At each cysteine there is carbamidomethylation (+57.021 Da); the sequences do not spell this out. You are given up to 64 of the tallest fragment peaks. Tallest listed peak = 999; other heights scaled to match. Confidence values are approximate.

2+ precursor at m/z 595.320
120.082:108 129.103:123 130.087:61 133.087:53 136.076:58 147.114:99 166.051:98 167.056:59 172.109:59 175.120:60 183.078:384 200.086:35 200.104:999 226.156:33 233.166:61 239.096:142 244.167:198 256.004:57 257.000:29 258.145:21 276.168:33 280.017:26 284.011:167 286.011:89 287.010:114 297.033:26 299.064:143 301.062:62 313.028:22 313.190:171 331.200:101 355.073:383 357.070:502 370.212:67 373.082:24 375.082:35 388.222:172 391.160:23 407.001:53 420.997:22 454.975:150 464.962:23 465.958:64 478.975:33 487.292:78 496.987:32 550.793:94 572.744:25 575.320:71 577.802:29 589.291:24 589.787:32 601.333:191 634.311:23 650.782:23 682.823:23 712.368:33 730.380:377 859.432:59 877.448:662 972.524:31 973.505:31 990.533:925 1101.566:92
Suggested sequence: AQLFENVGSPK
Match confidence: high
Modified residues: none; Intensity explained: 64%; Backbone bonds with an ion: 9 of 10; Species: Homo sapiens; Measured neutral mass: 1188.625 Da
Peaks accounted for: 147.114 = y(1), 244.167 = y(2), 331.200 = y(3), 388.222 = y(4), 487.292 = y(5), 601.333 = y(6), 730.380 = y(7), 877.448 = y(8), 990.533 = y(9), 200.104 = b(2), 313.190 = b(3), 859.432 = b(8), 129.103 = y(1)-18, 130.087 = y(1)-17, 226.156 = y(2)-18, 370.212 = y(4)-18, 712.368 = y(7)-18, 972.524 = y(9)-18, 973.505 = y(9)-17, 1101.566 = y(10)-17, 550.793 = y(10)-18^2, 183.078 = b(2)-17, 172.109 = a(2), 120.082 = imm F

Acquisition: Species sampled: Homo sapiens. Proteins were proteolysed with trypsin. Fragmentation used: HCD.